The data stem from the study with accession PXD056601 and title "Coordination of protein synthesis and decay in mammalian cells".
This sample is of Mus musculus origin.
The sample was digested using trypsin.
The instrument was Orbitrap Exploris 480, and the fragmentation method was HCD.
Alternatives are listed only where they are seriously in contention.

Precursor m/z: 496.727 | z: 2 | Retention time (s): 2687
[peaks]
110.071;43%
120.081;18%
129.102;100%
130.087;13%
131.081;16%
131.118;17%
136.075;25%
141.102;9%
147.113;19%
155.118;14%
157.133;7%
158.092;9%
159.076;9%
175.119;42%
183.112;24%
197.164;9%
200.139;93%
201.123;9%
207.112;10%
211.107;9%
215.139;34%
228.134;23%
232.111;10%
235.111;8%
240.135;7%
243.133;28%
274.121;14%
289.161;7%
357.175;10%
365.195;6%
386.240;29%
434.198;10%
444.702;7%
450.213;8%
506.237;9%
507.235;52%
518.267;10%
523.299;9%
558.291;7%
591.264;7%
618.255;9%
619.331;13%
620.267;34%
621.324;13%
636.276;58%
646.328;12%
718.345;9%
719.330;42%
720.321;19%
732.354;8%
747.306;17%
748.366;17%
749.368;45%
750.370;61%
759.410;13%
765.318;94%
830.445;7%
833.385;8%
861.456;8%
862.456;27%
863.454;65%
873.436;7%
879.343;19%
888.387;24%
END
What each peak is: {"158.092": "y1-NH3", "175.119": "y1", "200.139": "a2", "211.107": "b2-NH3", "228.134": "b2", "357.175": "b3", "450.213": "y4", "507.235": "y5", "636.276": "y6", "747.306": "y7-H2O", "765.318": "y7"}
Peptide call: NLEEGGSMR
Estimated confidence: 99%
Molecular formula: C38H65N13O16S
Matched intensity: 29%
Taxon: Mus musculus
Residues the ladder does not order: N1-L2, G6-M8
Probable second peptide in the scan: YALQSQQR, charge 2, m/z 497.26; its peaks: y4 518.267, y5 646.328, y6 759.410, y7 830.445